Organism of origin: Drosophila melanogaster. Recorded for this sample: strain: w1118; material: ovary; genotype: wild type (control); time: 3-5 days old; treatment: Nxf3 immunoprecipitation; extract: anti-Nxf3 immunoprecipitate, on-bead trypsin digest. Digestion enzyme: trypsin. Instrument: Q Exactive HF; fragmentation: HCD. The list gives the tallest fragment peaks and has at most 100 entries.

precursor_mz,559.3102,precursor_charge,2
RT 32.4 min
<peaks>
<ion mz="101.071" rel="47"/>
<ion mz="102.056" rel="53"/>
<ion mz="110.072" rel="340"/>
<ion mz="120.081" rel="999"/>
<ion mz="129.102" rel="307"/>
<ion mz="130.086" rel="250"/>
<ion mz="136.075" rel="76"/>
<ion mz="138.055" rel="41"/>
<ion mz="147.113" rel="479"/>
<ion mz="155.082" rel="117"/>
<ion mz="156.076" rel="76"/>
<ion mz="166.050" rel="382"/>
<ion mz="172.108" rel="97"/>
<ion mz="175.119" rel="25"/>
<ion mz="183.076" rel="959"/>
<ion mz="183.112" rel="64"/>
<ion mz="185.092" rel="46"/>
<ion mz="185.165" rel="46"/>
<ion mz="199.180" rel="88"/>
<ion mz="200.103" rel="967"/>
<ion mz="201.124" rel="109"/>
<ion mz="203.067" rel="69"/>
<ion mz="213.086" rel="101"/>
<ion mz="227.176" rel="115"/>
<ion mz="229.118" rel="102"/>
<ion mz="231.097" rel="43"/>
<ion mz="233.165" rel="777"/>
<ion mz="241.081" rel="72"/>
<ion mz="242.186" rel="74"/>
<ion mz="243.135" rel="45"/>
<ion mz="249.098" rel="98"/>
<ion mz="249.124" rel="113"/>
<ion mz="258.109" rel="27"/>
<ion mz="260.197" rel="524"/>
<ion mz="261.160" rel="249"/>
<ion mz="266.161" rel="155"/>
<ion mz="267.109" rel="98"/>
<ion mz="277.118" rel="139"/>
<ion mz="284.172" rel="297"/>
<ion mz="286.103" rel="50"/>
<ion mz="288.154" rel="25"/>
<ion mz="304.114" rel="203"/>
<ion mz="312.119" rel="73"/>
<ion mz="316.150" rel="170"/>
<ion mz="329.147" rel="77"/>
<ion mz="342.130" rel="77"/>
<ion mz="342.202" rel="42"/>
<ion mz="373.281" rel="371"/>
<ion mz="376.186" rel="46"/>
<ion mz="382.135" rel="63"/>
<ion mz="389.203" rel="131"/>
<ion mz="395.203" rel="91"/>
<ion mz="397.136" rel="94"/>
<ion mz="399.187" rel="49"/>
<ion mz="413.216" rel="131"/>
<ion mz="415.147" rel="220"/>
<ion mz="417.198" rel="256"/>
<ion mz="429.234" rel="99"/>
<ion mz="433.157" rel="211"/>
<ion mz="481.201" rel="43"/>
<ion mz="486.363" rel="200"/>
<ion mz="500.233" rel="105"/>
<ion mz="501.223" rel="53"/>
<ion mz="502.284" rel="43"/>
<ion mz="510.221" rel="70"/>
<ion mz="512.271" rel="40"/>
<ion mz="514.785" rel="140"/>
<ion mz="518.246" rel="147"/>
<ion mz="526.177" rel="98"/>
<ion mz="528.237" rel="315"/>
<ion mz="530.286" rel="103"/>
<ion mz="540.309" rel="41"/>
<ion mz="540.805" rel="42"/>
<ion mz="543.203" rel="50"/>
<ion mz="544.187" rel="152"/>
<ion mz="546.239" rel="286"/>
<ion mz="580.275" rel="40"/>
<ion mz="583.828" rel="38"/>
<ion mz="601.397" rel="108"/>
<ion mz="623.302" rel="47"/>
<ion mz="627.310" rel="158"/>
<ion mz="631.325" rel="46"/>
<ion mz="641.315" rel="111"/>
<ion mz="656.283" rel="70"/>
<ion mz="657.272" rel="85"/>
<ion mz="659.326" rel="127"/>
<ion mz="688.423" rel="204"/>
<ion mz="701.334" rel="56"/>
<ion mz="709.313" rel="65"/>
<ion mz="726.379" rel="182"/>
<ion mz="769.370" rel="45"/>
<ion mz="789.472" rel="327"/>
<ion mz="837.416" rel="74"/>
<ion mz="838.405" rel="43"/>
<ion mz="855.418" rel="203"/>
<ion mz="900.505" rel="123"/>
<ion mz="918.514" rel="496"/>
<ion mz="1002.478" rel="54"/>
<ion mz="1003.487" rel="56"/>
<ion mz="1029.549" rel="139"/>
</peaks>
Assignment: AQETSDIILK
Assignment confidence: very strong, 99%
PTMs: none; Formula: C48H84N12O18; Calculated monoisotopic mass: 1116.6027 Da; Share of listed intensity explained: 44%; Backbone bonds with an ion: 8 of 9; From protein: Serine/threonine-protein phosphatase Pgam5, mitochondrial (Pgam5, O46084); Protein positions: 142-151; Organism: Drosophila melanogaster; Measured neutral mass: 1116.606 Da; Residues the ladder does not order: A1-Q2
Identified fragments:
y1 147.113
y2 260.197
y3 373.281
y4 486.363
y5 601.397
y6 688.423
y7 789.472
y8 918.514
b2 200.103
b3 329.147
y1-H2O 129.102
y1-NH3 130.086
y2-H2O 242.186
y8-H2O 900.505
y9-NH3 1029.549
y9-H2O^2 514.785
b2-NH3 183.076
b3-NH3 312.119
a2 172.108
int TSD-H2O 286.103
int TSD 304.114
int SDI 316.150
int DII 342.202
int TSDI 417.198
int SDII 429.234
int ETSD 433.157
immonium Q 101.071
immonium E 102.056
Probable co-eluting peptide: LFEVVDEHK [z=2] - b2 261.160, y2 284.172, y3 413.216, y5 627.310, y6 726.379, y7 855.418